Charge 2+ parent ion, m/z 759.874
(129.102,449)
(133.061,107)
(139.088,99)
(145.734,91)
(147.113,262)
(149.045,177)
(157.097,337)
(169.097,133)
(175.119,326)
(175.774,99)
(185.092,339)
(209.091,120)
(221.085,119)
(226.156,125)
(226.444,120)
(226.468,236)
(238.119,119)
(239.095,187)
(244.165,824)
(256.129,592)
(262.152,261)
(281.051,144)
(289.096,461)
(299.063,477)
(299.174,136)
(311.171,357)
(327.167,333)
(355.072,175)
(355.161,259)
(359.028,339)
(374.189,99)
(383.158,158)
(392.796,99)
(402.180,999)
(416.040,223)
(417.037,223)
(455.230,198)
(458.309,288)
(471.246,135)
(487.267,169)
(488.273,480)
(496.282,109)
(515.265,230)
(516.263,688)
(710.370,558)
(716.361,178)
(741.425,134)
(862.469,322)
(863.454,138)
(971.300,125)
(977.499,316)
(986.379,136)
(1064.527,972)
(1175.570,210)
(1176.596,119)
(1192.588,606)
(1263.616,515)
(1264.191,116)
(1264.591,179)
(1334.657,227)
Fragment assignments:
- 1064.527: y10
- 1192.588: y11
- 256.129: b3
- 1263.616: y12
- 185.092: b2
- 157.097: a2
- 327.167: b4
- 175.119: y1
- 862.469: y8
- 977.499: y9
- 458.309: y4
- 1334.657: y13
- 1175.570: y11-NH3
- 455.230: b5
- 716.361: y14 2+
- 299.174: a4
- 238.119: b3-H2O
Peptide call: SPAAQSDTSTDALVR, 0.99
Modifications: none | Calculated mass: 1517.7322 Da | Explained intensity: 36% | Observed mass: 1517.733 Da

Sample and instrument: The study examines the function of DivIVA-domain proteins of Mycobacterium smegmatis, here the interaction partners of Msm5083 in lipid biogenesis. Anti-FLAG immunoprecipitates from a strain expressing 3XFLAG-tagged Msm5083 and from a control strain carrying the empty 3XFLAG vector, both grown 12 h, were compared in four biological replicates each. Experimental condition: organism: Mycobacterium smegmatis; material: cell lysate immunoprecipitate; treatment: anti-FLAG pull-down; time: 12 h growth. Digestion: trypsin. The fragmentation method was HCD, and the measurements were made on orbitrap.